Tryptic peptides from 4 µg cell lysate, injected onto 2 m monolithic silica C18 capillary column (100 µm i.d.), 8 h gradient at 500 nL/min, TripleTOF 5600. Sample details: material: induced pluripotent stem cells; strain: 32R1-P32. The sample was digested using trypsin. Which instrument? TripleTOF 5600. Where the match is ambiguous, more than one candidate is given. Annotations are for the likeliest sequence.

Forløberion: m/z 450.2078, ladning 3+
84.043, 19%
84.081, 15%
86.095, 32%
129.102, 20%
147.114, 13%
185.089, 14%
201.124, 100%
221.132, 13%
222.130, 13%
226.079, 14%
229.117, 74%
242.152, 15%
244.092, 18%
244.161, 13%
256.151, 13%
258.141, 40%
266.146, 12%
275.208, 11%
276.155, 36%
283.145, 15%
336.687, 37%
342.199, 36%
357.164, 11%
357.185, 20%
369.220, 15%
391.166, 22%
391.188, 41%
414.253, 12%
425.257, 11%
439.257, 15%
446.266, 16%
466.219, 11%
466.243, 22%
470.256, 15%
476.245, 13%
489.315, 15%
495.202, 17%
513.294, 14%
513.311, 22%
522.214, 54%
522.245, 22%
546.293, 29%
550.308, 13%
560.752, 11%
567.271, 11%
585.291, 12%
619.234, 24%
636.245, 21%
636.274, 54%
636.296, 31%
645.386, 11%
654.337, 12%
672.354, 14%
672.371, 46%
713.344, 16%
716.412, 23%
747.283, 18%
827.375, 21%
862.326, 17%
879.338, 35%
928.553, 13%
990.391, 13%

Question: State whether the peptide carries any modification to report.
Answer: No, none.

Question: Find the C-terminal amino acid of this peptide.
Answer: Lysine, K.

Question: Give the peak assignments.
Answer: 147.114 y1 +K, 276.155 y2 +E, 391.188 y3 +D, 522.214 y4 +M, 636.274 y5 +N, 879.338 y7 +DQ, 560.752 y9(2+) +IQ, 229.117 b2 +DL, 342.199 b3 +I, 470.256 b4 +Q, 585.291 b5 +D, 713.344 b6 +Q, 827.375 b7 +N, 129.102 y1-H2O, 258.141 y2-H2O, 619.234 y5-NH3, 862.326 y7-NH3, 990.391 y8-NH3, 495.202 y8-H2O(2+), 567.271 b5-H2O, 201.124 a2, 244.092 QD internal, 84.043 imm(E-H2O), 84.081 imm(K-NH3), 86.095 imm(L/I)

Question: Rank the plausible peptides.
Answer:
* DLIQDQNMDEK (0.99)

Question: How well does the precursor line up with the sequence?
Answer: m/z calculated: 450.2065. Resulting error: +2.9 ppm.

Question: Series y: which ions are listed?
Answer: y1, y2, y3, y4, y5, y7 and y9.